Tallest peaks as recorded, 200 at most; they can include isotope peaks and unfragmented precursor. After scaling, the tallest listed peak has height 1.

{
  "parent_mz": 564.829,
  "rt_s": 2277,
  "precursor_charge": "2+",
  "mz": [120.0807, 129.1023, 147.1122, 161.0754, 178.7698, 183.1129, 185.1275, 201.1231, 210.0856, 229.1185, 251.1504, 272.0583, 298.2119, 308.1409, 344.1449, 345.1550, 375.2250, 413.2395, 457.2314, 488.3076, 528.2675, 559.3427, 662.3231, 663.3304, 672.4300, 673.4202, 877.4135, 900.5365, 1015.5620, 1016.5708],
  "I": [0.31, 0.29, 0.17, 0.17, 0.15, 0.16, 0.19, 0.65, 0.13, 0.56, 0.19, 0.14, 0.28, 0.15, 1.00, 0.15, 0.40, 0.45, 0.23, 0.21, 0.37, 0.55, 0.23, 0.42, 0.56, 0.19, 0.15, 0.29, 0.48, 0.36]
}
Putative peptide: IDDIIAIVEK (confidence 99%)
Molecular formula: C51H89N11O17
Monoisotopic mass: 1127.6438 Da
Share of listed intensity explained: 70%
Bonds covered: 8 of 9
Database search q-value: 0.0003
Explained peaks: y1 (147.1122), y3 (375.2250), y4 (488.3076), y5 (559.3427), y6 (672.4300), y8 (900.5365), y9 (1015.5620), b2 (229.1185), b3 (344.1449), b4 (457.2314), y1-18 (129.1023), a2 (201.1231), internal IA (185.1275), internal IIA (298.2119), internal DIIA (413.2395), y9 M+1 (1016.5708)

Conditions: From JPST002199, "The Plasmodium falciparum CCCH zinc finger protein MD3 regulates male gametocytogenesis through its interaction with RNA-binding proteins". The sample: organism: Plasmodium falciparum. For digestion, trypsin was used. Fragment ions were generated by HCD.